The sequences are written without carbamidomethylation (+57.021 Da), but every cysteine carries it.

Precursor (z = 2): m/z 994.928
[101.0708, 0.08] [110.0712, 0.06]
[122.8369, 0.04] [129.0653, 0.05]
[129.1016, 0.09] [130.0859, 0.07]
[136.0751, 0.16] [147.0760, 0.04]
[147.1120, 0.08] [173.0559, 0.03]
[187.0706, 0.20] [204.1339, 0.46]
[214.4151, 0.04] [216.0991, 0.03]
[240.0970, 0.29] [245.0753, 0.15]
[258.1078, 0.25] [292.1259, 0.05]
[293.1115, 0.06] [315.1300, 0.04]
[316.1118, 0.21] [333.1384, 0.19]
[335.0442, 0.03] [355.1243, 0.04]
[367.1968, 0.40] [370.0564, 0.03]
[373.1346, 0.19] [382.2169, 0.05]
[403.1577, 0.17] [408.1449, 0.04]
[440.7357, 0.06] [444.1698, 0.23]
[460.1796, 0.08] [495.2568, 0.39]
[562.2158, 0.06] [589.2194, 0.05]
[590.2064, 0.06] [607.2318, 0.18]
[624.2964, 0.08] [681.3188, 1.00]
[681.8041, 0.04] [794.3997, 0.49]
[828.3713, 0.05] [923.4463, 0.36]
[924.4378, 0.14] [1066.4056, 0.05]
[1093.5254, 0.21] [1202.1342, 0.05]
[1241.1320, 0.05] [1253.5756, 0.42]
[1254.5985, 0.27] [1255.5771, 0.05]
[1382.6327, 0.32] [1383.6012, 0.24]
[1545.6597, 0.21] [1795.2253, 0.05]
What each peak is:
681.3188,y7
794.3997,y8
204.1339,y2
1253.5756,y12
367.1968,y3
495.2568,y5
923.4463,y9
1382.6327,y13
258.1078,internal Q(+0.98)Q
444.1698,b4
316.1118,b3
187.0706,b2
373.1346,internal DQ(+0.98)Q
607.2318,b5
136.0751,Y immonium
245.0753,internal DQ(+0.98)
129.1016,y1-H2O
624.2964,y6
101.0708,Q immonium
147.1120,y1
130.0859,y1-NH3
590.2064,b5-NH3
293.1115,internal YE
129.0653,internal GA
292.1259,internal QY
1066.4056,b9
589.2194,b5-H2O
828.3713,y15-H2O++
315.1300,internal GEGA
Best match: ADQ(+0.98)QYECVAEIGEGAYGK
Estimated probability: 0.85
Not ruled out: ADQQ(+0.98)YECVAEIGEGAYGK (confidence 0.10)
Modified residues: deamidation on Q3
Elemental formula: C84H125N21O33S
Theoretical neutral mass: 1987.8469 Da
Matched intensity: 71%
Protein's organism: Homo sapiens
Neutral mass: 1987.841 Da

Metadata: The analysed material came from Homo sapiens. Sample details: extract: multidrug inhibitor bead kinase enrichment; method: 2 m monolithic silica-C18 column, Q Exactive. The proteins had been digested by trypsin. Spectra were acquired by HCD fragmentation.